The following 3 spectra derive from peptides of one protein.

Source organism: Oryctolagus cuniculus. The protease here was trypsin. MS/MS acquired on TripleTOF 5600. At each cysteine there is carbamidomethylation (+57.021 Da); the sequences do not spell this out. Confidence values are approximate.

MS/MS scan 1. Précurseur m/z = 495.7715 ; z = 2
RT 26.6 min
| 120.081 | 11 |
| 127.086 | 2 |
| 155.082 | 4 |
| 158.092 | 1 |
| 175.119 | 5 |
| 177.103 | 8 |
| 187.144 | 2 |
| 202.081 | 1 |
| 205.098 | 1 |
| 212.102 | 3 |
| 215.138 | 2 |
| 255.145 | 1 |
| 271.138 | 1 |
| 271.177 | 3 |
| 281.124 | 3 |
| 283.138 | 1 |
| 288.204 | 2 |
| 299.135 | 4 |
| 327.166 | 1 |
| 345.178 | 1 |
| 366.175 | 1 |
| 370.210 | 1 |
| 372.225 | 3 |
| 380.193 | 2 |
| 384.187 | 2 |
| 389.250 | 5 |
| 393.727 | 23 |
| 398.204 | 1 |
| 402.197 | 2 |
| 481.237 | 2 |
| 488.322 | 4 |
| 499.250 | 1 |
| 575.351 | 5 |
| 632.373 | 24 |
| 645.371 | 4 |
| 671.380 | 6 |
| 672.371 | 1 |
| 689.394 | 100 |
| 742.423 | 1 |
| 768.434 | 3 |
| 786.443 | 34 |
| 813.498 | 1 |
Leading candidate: GFPGGSVTIR (very strong)
Peak labels:
| 120.081 | 11 | [Imm-F]
| 127.086 | 2 | [int PG-CO]
| 155.082 | 4 | [int PG]
| 158.092 | 1 | [y1-NH3]
| 175.119 | 5 | [y1]
| 177.103 | 8 | [a2]
| 187.144 | 2 | [int TI-CO]
| 202.081 | 1 | [int GGS]
| 205.098 | 1 | [b2]
| 212.102 | 3 | [int PGG]
| 215.138 | 2 | [int TI]
| 255.145 | 1 | [none]
| 271.138 | 1 | [none]
| 271.177 | 3 | [y2-NH3]
| 281.124 | 3 | [none]
| 283.138 | 1 | [none]
| 288.204 | 2 | [y2]
| 299.135 | 4 | [int PGGS]
| 327.166 | 1 | [none]
| 345.178 | 1 | [int GSVT]
| 366.175 | 1 | [none]
| 370.210 | 1 | [none]
| 372.225 | 3 | [y3-NH3]
| 380.193 | 2 | [none]
| 384.187 | 2 | [none]
| 389.250 | 5 | [y3]
| 393.727 | 23 | [y8²⁺]
| 398.204 | 1 | [int PGGSV]
| 402.197 | 2 | [none]
| 481.237 | 2 | [none]
| 488.322 | 4 | [y4]
| 499.250 | 1 | [int PGGSVT]
| 575.351 | 5 | [y5]
| 632.373 | 24 | [y6]
| 645.371 | 4 | [none]
| 671.380 | 6 | [y7-H2O]
| 672.371 | 1 | [y7-NH3]
| 689.394 | 100 | [y7]
| 742.423 | 1 | [none]
| 768.434 | 3 | [y8-H2O]
| 786.443 | 34 | [y8]
| 813.498 | 1 | [none]

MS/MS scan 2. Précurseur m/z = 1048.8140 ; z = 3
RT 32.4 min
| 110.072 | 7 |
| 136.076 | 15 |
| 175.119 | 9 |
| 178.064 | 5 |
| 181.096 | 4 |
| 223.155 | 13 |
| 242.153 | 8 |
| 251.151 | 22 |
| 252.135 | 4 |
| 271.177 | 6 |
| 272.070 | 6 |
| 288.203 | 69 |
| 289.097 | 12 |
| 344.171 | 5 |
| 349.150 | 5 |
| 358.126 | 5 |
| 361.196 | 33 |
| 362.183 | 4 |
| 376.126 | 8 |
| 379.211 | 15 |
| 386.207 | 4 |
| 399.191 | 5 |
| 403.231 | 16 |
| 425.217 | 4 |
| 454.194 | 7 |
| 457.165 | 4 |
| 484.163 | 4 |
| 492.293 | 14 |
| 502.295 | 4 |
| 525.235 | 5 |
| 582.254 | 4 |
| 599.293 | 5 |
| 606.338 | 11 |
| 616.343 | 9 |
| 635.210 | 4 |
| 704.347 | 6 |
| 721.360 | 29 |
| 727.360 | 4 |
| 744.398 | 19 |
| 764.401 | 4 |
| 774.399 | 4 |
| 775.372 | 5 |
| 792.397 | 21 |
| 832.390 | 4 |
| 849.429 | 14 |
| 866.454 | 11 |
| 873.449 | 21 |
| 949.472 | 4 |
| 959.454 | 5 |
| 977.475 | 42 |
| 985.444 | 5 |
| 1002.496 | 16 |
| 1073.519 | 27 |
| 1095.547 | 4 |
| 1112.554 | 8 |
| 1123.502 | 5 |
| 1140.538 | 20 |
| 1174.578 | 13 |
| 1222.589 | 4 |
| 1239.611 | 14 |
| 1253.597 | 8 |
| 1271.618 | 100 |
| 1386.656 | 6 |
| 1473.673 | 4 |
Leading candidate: HLQLNDAGQYVCQSGSDPTAEEQNVDLR (very strong)
Peak labels:
| 110.072 | 7 | [Imm-H]
| 136.076 | 15 | [Imm-Y]
| 175.119 | 9 | [y1]
| 178.064 | 5 | [none]
| 181.096 | 4 | [none]
| 223.155 | 13 | [a2]
| 242.153 | 8 | [none]
| 251.151 | 22 | [b2]
| 252.135 | 4 | [none]
| 271.177 | 6 | [y2-NH3]
| 272.070 | 6 | [none]
| 288.203 | 69 | [y2]
| 289.097 | 12 | [int CQ]
| 344.171 | 5 | [none]
| 349.150 | 5 | [int GQY]
| 358.126 | 5 | [none]
| 361.196 | 33 | [b3-H2O]
| 362.183 | 4 | [b3-NH3]
| 376.126 | 8 | [int CQS]
| 379.211 | 15 | [b3]
| 386.207 | 4 | [y3-NH3]
| 399.191 | 5 | [int PTAE]
| 403.231 | 16 | [y3]
| 425.217 | 4 | [b8²⁺]
| 454.194 | 7 | [none]
| 457.165 | 4 | [none]
| 484.163 | 4 | [none]
| 492.293 | 14 | [b4]
| 502.295 | 4 | [y4]
| 525.235 | 5 | [none]
| 582.254 | 4 | [none]
| 599.293 | 5 | [none]
| 606.338 | 11 | [b5]
| 616.343 | 9 | [y5]
| 635.210 | 4 | [none]
| 704.347 | 6 | [b6-NH3]
| 721.360 | 29 | [b6]
| 727.360 | 4 | [y6-NH3]
| 744.398 | 19 | [y6]
| 764.401 | 4 | [a7]
| 774.399 | 4 | [b7-H2O]
| 775.372 | 5 | [b7-NH3]
| 792.397 | 21 | [b7]
| 832.390 | 4 | [b8-NH3]
| 849.429 | 14 | [b8]
| 866.454 | 11 | [none]
| 873.449 | 21 | [y7]
| 949.472 | 4 | [none]
| 959.454 | 5 | [b9-H2O]
| 977.475 | 42 | [b9]
| 985.444 | 5 | [y8-NH3]
| 1002.496 | 16 | [y8]
| 1073.519 | 27 | [y9]
| 1095.547 | 4 | [none]
| 1112.554 | 8 | [a10]
| 1123.502 | 5 | [b10-NH3]
| 1140.538 | 20 | [b10]
| 1174.578 | 13 | [y10]
| 1222.589 | 4 | [b11-NH3]
| 1239.611 | 14 | [b11]
| 1253.597 | 8 | [y11-H2O]
| 1271.618 | 100 | [y11]
| 1386.656 | 6 | [y12]
| 1473.673 | 4 | [y13]

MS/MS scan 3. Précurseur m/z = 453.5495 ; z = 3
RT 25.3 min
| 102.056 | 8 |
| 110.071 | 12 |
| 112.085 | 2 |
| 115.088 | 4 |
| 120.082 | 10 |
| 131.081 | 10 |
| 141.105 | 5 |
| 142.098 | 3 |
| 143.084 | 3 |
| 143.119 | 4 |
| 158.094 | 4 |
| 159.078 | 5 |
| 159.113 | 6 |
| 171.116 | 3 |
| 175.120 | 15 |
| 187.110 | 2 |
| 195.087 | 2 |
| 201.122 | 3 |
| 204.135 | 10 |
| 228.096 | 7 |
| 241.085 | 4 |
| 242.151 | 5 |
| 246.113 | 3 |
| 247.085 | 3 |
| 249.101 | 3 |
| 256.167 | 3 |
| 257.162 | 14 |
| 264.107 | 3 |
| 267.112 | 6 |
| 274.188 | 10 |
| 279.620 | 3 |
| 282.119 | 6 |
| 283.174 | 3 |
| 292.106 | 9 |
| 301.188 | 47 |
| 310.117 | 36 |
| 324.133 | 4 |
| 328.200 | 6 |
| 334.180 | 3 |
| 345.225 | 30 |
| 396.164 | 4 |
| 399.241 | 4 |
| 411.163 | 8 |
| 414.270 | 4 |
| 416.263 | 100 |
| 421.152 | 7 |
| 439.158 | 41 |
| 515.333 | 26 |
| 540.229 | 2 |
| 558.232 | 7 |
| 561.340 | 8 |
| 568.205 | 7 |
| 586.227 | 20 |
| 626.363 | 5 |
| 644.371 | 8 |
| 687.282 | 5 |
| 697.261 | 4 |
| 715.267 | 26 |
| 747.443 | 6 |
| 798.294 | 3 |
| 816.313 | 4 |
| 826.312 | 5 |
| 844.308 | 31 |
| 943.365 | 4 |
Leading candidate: DGHEFEEVAAVR (very strong)
Peak labels:
| 102.056 | 8 | [Imm-E]
| 110.071 | 12 | [Imm-H]
| 112.085 | 2 | [none]
| 115.088 | 4 | [none]
| 120.082 | 10 | [Imm-F]
| 131.081 | 10 | [none]
| 141.105 | 5 | [none]
| 142.098 | 3 | [none]
| 143.084 | 3 | [none]
| 143.119 | 4 | [none]
| 158.094 | 4 | [y1-NH3]
| 159.078 | 5 | [none]
| 159.113 | 6 | [none]
| 171.116 | 3 | [none]
| 175.120 | 15 | [y1]
| 187.110 | 2 | [none]
| 195.087 | 2 | [int GH]
| 201.122 | 3 | [none]
| 204.135 | 10 | [none]
| 228.096 | 7 | [none]
| 241.085 | 4 | [none]
| 242.151 | 5 | [int VAA]
| 246.113 | 3 | [none]
| 247.085 | 3 | [none]
| 249.101 | 3 | [none]
| 256.167 | 3 | [none]
| 257.162 | 14 | [y2-NH3]
| 264.107 | 3 | [none]
| 267.112 | 6 | [none]
| 274.188 | 10 | [y2]
| 279.620 | 3 | [none]
| 282.119 | 6 | [a3]
| 283.174 | 3 | [none]
| 292.106 | 9 | [b3-H2O]
| 301.188 | 47 | [none]
| 310.117 | 36 | [b3]
| 324.133 | 4 | [int GHE]
| 328.200 | 6 | [y3-NH3]
| 334.180 | 3 | [none]
| 345.225 | 30 | [y3]
| 396.164 | 4 | [none]
| 399.241 | 4 | [y4-NH3]
| 411.163 | 8 | [a4]
| 414.270 | 4 | [none]
| 416.263 | 100 | [y4]
| 421.152 | 7 | [b4-H2O]
| 439.158 | 41 | [b4]
| 515.333 | 26 | [y5]
| 540.229 | 2 | [none]
| 558.232 | 7 | [a5]
| 561.340 | 8 | [none]
| 568.205 | 7 | [b5-H2O]
| 586.227 | 20 | [b5]
| 626.363 | 5 | [y6-H2O]
| 644.371 | 8 | [y6]
| 687.282 | 5 | [none]
| 697.261 | 4 | [b6-H2O]
| 715.267 | 26 | [b6]
| 747.443 | 6 | [none]
| 798.294 | 3 | [none]
| 816.313 | 4 | [a7]
| 826.312 | 5 | [b7-H2O]
| 844.308 | 31 | [b7]
| 943.365 | 4 | [b8]

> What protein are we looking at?
Polymeric immunoglobulin receptor (PIGR, P01832).

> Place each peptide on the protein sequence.
HLQLNDAGQYVCQSGSDPTAEEQNVDLR (214-241), GFPGGSVTIR (359-368), DGHEFEEVAAVR (542-553).

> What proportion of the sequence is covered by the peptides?
Covered: 50 of 773 residues = 6%.